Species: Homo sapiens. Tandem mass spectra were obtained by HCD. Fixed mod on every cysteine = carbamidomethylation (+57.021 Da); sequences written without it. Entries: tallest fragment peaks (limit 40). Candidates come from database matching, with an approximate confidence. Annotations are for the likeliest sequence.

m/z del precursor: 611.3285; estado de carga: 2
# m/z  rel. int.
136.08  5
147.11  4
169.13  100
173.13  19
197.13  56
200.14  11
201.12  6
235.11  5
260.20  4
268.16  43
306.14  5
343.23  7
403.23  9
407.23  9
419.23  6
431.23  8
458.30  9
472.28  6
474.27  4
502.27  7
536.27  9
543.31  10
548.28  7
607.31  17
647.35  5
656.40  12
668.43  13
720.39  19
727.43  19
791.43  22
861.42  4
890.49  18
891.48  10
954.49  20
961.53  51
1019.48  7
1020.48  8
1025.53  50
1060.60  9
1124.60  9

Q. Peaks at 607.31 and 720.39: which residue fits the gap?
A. Delta = 113.08; match: leucine or isoleucine (L/I) (residue mass 113.08).

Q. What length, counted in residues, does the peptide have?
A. The peptide has 11 residues.

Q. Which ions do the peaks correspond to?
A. y1+ 147.11 | y2+ 260.20 | y3+ 407.23 | y4+ 536.27 | y5+ 607.31 | y6+ 720.39 | y7+ 791.43 | y8+ 954.49 | y9+ 1025.53 | y10+ 1124.60 | b2+ 197.13 | b3+ 268.16 | b4+ 431.23 | b5+ 502.27 | y3-CH4SO+ 343.23 | y4-CH4SO+ 472.28 | y5-CH4SO+ 543.31 | y6-CH4SO+ 656.40 | y7-CH4SO+ 727.43 | y8-CH4SO+ 890.49 | y9-CH4SO+ 961.53 | y10-CH4SO+ 1060.60 | a2+ 169.13 | a4+ 403.23 | a5+ 474.27 | int AY 235.11 | int AYA 306.14 | immonium Y 136.08

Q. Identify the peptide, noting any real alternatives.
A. {"PVAYALAEM(ox)LK": "very strong"}

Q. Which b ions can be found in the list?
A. b2, b3, b4 and b5.

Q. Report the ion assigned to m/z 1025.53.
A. At m/z 1025.53 the ion is y9+, which denotes the last 9 residues (AYALAEMLK), charge 1+.